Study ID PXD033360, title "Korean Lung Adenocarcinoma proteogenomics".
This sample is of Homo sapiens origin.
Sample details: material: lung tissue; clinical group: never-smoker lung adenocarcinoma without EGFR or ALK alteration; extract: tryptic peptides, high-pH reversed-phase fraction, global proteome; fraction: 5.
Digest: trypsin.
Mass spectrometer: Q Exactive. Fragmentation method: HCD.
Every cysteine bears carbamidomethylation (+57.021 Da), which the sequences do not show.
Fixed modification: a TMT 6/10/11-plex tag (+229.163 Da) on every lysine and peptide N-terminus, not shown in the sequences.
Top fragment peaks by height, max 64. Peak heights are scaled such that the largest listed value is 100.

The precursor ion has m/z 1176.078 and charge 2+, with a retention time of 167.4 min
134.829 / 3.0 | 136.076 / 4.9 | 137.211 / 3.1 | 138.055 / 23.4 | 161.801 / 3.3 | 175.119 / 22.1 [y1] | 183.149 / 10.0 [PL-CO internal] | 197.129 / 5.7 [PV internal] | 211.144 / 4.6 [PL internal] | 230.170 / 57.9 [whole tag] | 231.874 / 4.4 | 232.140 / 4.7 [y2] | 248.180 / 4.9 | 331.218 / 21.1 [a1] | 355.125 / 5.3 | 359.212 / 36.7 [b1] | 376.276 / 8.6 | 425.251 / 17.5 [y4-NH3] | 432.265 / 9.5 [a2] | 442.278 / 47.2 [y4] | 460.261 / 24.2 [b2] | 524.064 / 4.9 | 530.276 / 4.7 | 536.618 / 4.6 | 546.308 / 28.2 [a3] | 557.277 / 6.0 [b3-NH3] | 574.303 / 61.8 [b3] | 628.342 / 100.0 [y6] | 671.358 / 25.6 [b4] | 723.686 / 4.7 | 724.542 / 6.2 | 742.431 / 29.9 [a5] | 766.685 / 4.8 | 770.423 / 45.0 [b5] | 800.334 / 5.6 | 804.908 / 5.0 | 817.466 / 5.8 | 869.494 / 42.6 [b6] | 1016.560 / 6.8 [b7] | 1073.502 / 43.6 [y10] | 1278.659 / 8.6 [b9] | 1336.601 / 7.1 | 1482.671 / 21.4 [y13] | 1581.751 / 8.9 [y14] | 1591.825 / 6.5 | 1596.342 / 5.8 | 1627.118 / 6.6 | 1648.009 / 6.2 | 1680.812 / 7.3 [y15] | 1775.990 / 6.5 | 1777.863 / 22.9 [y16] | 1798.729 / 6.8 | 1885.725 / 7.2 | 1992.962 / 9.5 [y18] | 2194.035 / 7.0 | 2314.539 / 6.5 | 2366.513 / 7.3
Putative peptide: ETNPVVFFDVCADGEPLGR 0.99
Modified residues: only the fixed ones
Chemical formula: C101[13C]4H160N25[15N]O33S
Calculated mass: 2350.1466 Da
Matched intensity: 80%
Source protein: E3 SUMO-protein ligase RanBP2 (RANBP2, P49792)
Position in protein: 3061-3079
Species: Homo sapiens
Order taken from the database: F8-D9, V10-D13, G14-E15, P16-L17